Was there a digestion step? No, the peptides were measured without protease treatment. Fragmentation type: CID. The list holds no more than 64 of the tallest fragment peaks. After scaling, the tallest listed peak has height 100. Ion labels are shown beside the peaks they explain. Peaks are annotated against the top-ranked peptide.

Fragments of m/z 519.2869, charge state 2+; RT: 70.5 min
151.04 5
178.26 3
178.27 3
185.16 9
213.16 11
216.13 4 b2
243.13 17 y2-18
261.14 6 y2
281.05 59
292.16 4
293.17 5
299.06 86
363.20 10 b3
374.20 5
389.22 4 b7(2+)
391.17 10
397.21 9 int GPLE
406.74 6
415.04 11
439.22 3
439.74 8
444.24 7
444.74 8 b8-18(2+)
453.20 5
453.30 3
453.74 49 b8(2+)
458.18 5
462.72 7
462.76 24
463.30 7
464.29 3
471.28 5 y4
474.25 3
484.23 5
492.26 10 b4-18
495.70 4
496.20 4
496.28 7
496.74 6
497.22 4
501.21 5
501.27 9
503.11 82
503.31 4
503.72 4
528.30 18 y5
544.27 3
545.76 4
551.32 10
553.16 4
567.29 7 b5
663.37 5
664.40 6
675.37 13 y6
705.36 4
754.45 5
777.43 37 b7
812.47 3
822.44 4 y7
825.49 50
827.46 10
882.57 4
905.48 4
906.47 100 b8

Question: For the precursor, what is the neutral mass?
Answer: Computed: 1036.559 Da. Method: (m/z − 1.00728) × 2.

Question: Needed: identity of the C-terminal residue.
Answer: Leucine or isoleucine, symbol L/I.

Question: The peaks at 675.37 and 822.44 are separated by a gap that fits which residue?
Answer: Peak-to-peak difference 147.07; matches phenylalanine (F), residue mass 147.07.

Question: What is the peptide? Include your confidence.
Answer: KSFFGPLEL (confidence 99%)

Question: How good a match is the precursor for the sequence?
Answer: Calculation gives m/z 519.2869, hence an error of -0.1 ppm.

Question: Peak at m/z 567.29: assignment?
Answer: The peak at m/z 567.29 belongs to b5, i.e. the first 5 residues (KSFFG), charge 1+.

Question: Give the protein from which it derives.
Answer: RUN and FYVE domain-containing protein 1 (RUFY1, Q96T51), residues 171 to 179.

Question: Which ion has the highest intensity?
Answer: The ion b8 accounts for m/z 906.47: the first 8 residues (KSFFGPLE), charge 1+.